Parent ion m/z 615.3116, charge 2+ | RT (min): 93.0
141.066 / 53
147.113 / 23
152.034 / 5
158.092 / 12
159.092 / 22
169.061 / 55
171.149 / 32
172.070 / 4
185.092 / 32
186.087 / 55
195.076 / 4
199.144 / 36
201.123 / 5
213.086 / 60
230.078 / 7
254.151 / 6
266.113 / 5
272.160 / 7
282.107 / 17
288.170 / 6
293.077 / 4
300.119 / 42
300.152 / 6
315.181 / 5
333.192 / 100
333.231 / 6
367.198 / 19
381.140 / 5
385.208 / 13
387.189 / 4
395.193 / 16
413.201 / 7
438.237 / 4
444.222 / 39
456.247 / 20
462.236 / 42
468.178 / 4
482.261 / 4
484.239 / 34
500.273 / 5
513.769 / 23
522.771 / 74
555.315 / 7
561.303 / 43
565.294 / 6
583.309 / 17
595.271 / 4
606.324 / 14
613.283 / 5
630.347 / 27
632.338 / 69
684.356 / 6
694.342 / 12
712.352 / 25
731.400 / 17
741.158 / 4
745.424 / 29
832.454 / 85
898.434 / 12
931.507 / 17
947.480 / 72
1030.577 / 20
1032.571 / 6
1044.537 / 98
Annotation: 147.113 = y1; 158.092 = a2; 159.092 = Imm-W; 169.061 = b2-17; 185.092 = internal PD-28; 186.087 = b2; 201.123 = internal SL; 213.086 = internal PD; 254.151 = internal SLA-18; 266.113 = b3-17; 272.160 = internal SLA; 282.107 = internal PDS-18; 300.119 = internal PDS; 315.181 = y2-18; 333.192 = y2; 381.140 = b4-17; 387.189 = internal DSLA; 413.201 = internal PDSL; 444.222 = y3-18; 462.236 = y3; 484.239 = internal PDSLA; 513.769 = y9-18^2; 522.771 = y9^2; 561.303 = y4; 583.309 = internal PDSLAV; 632.338 = y5; 745.424 = y6; 832.454 = y7; 947.480 = y8; 1044.537 = y9
Proposed peptide: ANPDSLAVEWK (confident)
PTMs: none | Chemical formula: C55H84N14O18 | Intensity explained: 72% | Bonds covered: 9 of 10 | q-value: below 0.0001 | Protein match: oxoglutarate dehydrogenase (succinyl-transferring) (B9G79_05650, A0A1Z3N6K0) | Residues: 23-33 | Organism: Bdellovibrio bacteriovorus | Stretches of unproven order: A1-N2

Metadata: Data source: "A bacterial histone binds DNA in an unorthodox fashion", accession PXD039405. Sample details: organism: Bdellovibrio bacteriovorus; material: cells; extract: whole cell extract; method: Q Exactive, HCD, 120 min gradient. Proteolysis was carried out with trypsin. Spectra were acquired by HCD fragmentation.